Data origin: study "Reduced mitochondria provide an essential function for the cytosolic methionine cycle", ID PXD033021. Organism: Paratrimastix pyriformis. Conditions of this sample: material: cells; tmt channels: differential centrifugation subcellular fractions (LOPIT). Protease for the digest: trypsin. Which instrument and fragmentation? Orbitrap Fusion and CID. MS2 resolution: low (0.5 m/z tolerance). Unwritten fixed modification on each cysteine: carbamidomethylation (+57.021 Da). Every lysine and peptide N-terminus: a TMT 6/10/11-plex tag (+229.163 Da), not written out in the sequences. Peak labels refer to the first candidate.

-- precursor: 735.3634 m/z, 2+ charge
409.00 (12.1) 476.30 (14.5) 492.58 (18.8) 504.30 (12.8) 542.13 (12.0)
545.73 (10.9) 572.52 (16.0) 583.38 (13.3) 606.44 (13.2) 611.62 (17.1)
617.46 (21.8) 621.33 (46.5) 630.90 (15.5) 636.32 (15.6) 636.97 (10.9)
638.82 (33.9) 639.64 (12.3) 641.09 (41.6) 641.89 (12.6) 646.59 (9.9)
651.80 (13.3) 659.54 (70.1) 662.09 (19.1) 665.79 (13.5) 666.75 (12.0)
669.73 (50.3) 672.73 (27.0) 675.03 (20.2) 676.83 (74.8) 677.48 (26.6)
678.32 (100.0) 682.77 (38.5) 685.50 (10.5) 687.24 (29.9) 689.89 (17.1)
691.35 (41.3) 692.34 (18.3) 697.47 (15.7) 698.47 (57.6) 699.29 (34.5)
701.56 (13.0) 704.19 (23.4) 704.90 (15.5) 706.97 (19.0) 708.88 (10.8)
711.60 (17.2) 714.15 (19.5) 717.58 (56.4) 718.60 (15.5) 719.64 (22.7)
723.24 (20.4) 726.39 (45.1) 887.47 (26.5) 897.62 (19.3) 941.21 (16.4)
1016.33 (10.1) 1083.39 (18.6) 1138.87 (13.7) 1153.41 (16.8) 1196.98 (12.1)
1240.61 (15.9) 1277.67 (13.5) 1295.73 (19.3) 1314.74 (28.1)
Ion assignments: 701.56 y7+, 887.47 y9+ +DA, 583.38 b3+ +SHE, 698.47 b4+ +D, 1295.73 b11+, 1277.67 b11-H2O+, 726.39 p-H2O++
Leading candidate: SHEDAATAAPDR [good, 90%]
Mods: only the fixed ones
Elemental formula: C57[13C]4H97N18[15N]O23
Mass error: +0.9 ppm
Bonds covered: 4 of 11
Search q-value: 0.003
Stretches of unproven order: S1-E3, A6-D11